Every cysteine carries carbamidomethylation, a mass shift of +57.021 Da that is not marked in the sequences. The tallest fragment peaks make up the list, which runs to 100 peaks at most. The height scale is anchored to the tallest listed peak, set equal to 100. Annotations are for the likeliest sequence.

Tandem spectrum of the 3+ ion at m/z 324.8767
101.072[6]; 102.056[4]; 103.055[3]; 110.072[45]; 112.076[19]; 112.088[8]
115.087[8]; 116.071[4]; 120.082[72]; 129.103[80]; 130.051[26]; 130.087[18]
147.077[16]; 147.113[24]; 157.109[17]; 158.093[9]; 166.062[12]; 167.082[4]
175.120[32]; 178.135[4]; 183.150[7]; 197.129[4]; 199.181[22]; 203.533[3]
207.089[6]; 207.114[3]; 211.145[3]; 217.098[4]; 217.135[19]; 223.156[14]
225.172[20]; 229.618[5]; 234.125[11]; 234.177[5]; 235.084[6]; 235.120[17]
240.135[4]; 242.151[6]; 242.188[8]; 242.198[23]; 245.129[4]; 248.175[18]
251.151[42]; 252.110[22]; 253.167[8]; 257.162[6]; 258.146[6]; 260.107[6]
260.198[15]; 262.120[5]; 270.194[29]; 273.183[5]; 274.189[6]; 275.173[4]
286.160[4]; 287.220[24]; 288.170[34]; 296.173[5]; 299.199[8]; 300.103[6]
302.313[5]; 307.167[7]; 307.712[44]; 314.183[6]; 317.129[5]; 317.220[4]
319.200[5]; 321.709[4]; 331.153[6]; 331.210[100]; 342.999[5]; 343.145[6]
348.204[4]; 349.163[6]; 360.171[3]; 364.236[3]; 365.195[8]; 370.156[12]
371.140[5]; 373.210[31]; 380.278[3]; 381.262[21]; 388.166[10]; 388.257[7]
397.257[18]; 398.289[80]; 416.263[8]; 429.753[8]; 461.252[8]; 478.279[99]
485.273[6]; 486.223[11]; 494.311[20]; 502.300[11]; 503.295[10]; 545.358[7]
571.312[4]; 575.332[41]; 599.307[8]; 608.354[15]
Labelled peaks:
immonium R-NH3: 112.09
immonium F: 120.08
y1-H2O+: 157.11
y1-NH3+: 158.09
y1+: 175.12
a2+: 242.20
b4++: 248.18
b2-NH3+: 253.17
y2-NH3+: 257.16
b2+: 270.19
y2+: 274.19
y5++: 288.17
y3-NH3+: 314.18
parent-NH3+++: 319.20
b5++: 321.71
y3+: 331.21
b3-H2O+: 380.28
b3-NH3+: 381.26
b3+: 398.29
y4-NH3+: 461.25
y4+: 478.28
y5+: 575.33
Best candidate: RLKPFGVR
Conf.: very high, 99%
Other candidates: n/a
Mods: none
Molecular formula: C45H77N15O9
Protein: Glyoxylate reductase/hydroxypyruvate reductase (GRHPR, F1MB84)
Protein's organism: Bos taurus
Measured neutral mass: 971.608 Da
Order not shown by the fragments: R1-L2

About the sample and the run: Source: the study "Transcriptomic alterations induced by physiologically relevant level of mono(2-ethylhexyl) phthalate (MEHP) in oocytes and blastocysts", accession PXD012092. The sample originates from Bos taurus. The sample: material: in vitro matured oocytes (pool of 200). Digestion enzyme: trypsin. Mass spectrometer used: Q Exactive.